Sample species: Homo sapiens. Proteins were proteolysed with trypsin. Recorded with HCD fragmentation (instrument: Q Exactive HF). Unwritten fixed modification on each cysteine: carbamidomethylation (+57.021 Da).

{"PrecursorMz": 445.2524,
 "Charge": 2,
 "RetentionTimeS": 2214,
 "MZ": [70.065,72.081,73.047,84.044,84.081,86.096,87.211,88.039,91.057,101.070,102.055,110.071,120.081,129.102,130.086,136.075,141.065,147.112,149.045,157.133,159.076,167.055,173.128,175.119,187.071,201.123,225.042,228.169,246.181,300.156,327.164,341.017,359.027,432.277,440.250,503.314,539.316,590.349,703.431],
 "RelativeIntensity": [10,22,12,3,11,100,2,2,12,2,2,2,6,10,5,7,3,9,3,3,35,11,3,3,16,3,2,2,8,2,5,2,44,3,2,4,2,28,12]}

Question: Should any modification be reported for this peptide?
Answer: No.

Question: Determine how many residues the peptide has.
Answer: A total of 9 residues.

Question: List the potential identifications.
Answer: DALSASVVK
Probability correct: 99%

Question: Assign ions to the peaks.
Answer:
86.096 immonium L/I
159.076 a2
590.349 y6
72.081 immonium V
187.071 b2
703.431 y7
84.081 immonium K-NH3
129.102 y1-H2O
147.112 y1
246.181 y2
130.086 y1-NH3
503.314 y5
173.128 internal LS-CO
201.123 internal LS
432.277 y4
88.039 a1
300.156 b3
228.169 y2-H2O

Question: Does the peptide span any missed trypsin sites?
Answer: Zero missed sites.

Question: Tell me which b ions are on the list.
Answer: b2 and b3.

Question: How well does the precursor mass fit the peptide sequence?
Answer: The expected m/z is 445.2531, making the error -1.6 ppm.

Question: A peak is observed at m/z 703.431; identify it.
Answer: For m/z 703.431, the assignment is y7: the last 7 residues (LSASVVK), charge 1+.